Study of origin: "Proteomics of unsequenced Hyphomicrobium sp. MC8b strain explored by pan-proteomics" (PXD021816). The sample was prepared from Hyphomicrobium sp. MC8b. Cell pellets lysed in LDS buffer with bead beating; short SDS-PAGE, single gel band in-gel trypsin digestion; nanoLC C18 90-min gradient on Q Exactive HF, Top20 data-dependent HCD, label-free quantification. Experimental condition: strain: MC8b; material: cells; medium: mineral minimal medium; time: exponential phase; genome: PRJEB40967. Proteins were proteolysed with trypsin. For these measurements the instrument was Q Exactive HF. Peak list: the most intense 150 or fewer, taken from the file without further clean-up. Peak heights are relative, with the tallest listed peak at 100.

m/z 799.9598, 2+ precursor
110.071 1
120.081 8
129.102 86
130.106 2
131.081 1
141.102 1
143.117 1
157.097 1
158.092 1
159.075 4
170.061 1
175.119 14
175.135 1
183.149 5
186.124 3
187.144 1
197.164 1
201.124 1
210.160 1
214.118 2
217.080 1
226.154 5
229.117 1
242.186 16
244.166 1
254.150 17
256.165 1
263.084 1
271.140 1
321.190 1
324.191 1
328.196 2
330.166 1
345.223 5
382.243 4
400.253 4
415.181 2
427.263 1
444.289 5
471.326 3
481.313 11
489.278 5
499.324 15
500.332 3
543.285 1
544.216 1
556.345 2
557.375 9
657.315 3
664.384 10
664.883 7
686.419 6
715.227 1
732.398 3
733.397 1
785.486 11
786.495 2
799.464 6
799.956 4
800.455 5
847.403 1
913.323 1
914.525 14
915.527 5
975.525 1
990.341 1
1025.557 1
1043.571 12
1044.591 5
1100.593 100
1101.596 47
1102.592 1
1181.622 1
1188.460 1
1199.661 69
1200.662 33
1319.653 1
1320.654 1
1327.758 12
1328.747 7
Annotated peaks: 175.119 -> y1, 345.223 -> y3, 444.289 -> y4, 557.375 -> y5, 686.419 -> y6, 785.486 -> y7, 914.525 -> y8, 1043.571 -> y9, 1100.593 -> y10, 1199.661 -> y11, 1327.758 -> y12, 664.384 -> y12^2, 159.075 -> b2, 400.253 -> b4, 499.324 -> b5, 556.345 -> b6, 158.092 -> y1-NH3, 328.196 -> y3-NH3, 427.263 -> y4-NH3, 1025.557 -> y9-H2O, 254.150 -> b3-H2O, 382.243 -> b4-H2O, 481.313 -> b5-H2O, 131.081 -> a2, 244.166 -> a3, 471.326 -> a5, 799.956 -> precursor^2, 129.102 -> int. VG-CO, 157.097 -> int. VG, 201.124 -> int. EV-CO, 229.117 -> int. EV, 242.186 -> int. IK, 415.181 -> int. VGEE, 130.106 -> int. VG-CO M+1, 500.332 -> b5 M+1, 664.883 -> y12^2 M+1, 786.495 -> y7 M+1, 800.455 -> precursor^2 M+1, 915.527 -> y8 M+1, 1101.596 -> y10 M+1, 1102.592 -> y10 M+2, 1200.662 -> y11 M+1
Sequence: GTIKVGEEVEIVGIR (confidence 99%)
Modifications: none
Cleavages seen: 12 of 14
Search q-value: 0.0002
Measured neutral mass: 1597.905 Da
Residues the ladder does not order: G1-T2, G13-I14